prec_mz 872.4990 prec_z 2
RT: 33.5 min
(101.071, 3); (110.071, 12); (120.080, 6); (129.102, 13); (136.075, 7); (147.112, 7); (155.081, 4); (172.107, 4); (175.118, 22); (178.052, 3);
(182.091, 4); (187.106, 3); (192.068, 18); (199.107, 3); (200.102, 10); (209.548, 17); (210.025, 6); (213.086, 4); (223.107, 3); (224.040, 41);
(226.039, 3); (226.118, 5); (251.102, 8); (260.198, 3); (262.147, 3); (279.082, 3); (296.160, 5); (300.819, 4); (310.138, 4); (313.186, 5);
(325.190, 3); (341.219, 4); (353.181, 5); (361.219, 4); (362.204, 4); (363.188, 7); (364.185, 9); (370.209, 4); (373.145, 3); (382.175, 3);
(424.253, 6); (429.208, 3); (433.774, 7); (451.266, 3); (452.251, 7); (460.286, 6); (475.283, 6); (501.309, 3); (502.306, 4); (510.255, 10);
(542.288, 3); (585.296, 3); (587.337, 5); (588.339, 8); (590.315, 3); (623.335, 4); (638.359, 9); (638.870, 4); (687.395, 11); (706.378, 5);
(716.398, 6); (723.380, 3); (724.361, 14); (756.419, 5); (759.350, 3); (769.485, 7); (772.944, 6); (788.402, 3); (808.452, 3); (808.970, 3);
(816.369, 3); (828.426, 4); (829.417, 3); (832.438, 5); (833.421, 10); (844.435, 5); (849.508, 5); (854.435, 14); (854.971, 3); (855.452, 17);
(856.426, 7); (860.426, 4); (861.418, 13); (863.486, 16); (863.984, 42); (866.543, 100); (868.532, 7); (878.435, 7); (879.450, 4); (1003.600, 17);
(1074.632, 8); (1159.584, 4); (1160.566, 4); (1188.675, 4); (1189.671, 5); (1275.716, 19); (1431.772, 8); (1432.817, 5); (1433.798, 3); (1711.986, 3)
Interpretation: QAIGVSNAHPPLVVVSR
Chance of being right: 99%
Runners-up: none
Calculated monoisotopic mass: 1742.9792 Da | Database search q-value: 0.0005 | Neutral mass: 1742.983 Da
Peak annotations:
  101.071 a1
  110.071 immonium H
  172.107 a2
  175.118 y1
  182.091 b2-H2O
  187.106 int(VS)
  200.102 b2
  262.147 y2
  296.160 b3-NH3
  313.186 b3
  341.219 int(AIGV)
  353.181 b4-NH3
  361.219 y3
  370.209 b4
  433.774 y8++
  451.266 b5-H2O
  452.251 b5-NH3
  460.286 y4
  502.306 y9++
  638.359 y12++
  716.398 y14++
  723.380 b8-H2O
  724.361 b8-NH3
  769.485 y7
  772.944 y15++
  808.452 y16++
  849.508 y8-NH3
  860.426 b9-H2O
  861.418 b9-NH3
  863.486 parent-H2O++
  863.984 parent-NH3++
  866.543 y8
  878.435 b9
  1003.600 y9
  1074.632 y10
  1188.675 y11
  1189.671 y11 isotope
  1275.716 y12

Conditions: Proteolytic enzyme: trypsin. What were the spectra measured on? Q Exactive HF.